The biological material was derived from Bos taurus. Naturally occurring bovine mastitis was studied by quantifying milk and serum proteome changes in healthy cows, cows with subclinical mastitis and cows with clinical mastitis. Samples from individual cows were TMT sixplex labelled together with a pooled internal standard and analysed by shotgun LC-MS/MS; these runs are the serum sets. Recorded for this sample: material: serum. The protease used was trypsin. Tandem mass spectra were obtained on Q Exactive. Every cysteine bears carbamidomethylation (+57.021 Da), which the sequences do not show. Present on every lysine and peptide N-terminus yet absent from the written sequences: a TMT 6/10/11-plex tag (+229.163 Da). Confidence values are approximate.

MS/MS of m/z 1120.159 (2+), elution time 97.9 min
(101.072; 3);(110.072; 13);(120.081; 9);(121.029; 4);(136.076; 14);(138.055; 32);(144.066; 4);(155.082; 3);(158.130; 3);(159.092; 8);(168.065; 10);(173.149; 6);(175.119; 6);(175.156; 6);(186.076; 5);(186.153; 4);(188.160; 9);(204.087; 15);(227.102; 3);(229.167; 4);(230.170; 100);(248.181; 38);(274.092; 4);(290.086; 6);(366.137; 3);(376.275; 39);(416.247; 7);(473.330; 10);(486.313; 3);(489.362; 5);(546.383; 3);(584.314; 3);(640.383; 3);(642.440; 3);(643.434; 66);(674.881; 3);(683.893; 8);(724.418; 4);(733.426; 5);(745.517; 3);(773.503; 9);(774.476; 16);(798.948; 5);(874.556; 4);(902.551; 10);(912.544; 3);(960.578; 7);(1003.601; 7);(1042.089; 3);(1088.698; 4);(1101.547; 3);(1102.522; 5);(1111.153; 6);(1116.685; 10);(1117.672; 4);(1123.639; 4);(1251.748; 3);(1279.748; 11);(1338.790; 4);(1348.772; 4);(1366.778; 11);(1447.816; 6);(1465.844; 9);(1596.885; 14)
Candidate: WKETLYSVMPGLK (very high)
Formula: C97[13C]12H174N19[15N]3O25S | Theoretical neutral mass: 2238.3055 Da | Backbone bonds with an ion: 12 of 12 | Observed mass: 2238.303 Da | Order not fixed by the main ion series: none
Fragment ions: 376.275 y1; 489.362 y2; 546.383 y3; 643.434 y4; 774.476 y5; 960.578 y7; 1123.639 y8; 912.544 y12++; 416.247 b1; 773.503 b2; 902.551 b3; 1003.601 b4; 1116.685 b5; 1279.748 b6; 640.383 b6++; 1366.778 b7; 683.893 b7++; 1465.844 b8; 733.426 b8++; 1596.885 b9; 798.948 b9++; 1348.772 b7-H2O; 674.881 b7-H2O++; 724.418 b8-H2O++; 745.517 a2; 874.556 a3; 1251.748 a6; 1338.790 a7; 1111.153 p-H2O++; 155.082 internal-PG; 136.076 imm. Y; 159.092 imm. W; 230.170 tag ion